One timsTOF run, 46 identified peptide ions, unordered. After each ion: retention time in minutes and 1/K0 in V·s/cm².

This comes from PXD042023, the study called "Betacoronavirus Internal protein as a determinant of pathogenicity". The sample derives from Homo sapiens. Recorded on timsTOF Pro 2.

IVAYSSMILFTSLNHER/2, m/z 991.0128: 45.4 min, 1/K0 1.311
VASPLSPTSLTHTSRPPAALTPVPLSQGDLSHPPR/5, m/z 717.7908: 40.0 min, 1/K0 1.032
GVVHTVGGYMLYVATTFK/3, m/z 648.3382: 47.7 min, 1/K0 0.925
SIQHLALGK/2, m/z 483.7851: 17.9 min, 1/K0 0.835
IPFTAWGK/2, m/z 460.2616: 35.6 min, 1/K0 0.802
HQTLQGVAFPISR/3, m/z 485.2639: 32.5 min, 1/K0 0.821
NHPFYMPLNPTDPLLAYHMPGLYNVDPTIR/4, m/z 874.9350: 51.5 min, 1/K0 1.053
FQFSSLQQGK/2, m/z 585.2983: 29.7 min, 1/K0 0.900
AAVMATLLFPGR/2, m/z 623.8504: 45.4 min, 1/K0 1.001
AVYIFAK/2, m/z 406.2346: 28.8 min, 1/K0 0.791
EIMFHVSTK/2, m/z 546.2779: 24.7 min, 1/K0 0.853
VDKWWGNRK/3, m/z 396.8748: 13.1 min, 1/K0 0.706
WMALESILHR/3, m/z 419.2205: 42.4 min, 1/K0 0.764
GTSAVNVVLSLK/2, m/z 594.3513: 39.8 min, 1/K0 0.949
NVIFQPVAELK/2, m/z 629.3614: 40.5 min, 1/K0 0.967
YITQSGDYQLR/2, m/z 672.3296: 25.5 min, 1/K0 0.942
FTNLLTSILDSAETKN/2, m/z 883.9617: 52.7 min, 1/K0 1.103
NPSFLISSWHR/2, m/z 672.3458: 36.3 min, 1/K0 1.002
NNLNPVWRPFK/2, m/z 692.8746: 33.2 min, 1/K0 0.968
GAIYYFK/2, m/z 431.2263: 28.8 min, 1/K0 0.774
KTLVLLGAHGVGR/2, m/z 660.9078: 23.1 min, 1/K0 0.974
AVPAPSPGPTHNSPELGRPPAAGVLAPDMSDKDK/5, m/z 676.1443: 32.6 min, 1/K0 0.953
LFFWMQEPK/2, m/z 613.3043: 46.3 min, 1/K0 0.941
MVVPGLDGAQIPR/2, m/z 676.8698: 40.5 min, 1/K0 0.985
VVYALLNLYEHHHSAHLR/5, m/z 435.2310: 31.8 min, 1/K0 0.766
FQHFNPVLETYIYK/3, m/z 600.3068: 40.8 min, 1/K0 0.873
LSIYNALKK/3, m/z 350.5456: 26.3 min, 1/K0 0.708
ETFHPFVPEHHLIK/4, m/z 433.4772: 27.2 min, 1/K0 0.769
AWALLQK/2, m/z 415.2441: 32.4 min, 1/K0 0.772
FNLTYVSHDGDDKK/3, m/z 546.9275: 22.0 min, 1/K0 0.809
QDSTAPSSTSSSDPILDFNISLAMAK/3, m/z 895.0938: 51.7 min, 1/K0 1.093
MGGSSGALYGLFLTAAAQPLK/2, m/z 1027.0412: 52.5 min, 1/K0 1.212
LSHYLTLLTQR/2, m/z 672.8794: 35.0 min, 1/K0 0.964
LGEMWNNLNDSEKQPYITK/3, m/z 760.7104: 36.9 min, 1/K0 0.982
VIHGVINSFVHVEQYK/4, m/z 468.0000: 34.3 min, 1/K0 0.807
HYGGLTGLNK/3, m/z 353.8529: 16.1 min, 1/K0 0.707
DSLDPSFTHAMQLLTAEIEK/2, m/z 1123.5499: 53.8 min, 1/K0 1.263
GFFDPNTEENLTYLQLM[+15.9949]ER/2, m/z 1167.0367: 47.8 min, 1/K0 1.245
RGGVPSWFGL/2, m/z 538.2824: 46.1 min, 1/K0 0.853
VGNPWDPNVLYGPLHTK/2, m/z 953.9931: 42.2 min, 1/K0 1.151
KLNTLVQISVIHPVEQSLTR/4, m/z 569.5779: 40.5 min, 1/K0 0.859
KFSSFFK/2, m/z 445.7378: 23.5 min, 1/K0 0.787
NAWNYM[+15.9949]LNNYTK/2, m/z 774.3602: 33.3 min, 1/K0 1.017
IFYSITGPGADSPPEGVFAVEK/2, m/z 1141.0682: 46.5 min, 1/K0 1.246
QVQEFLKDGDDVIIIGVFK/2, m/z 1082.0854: 48.8 min, 1/K0 1.278
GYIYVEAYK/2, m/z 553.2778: 30.6 min, 1/K0 0.888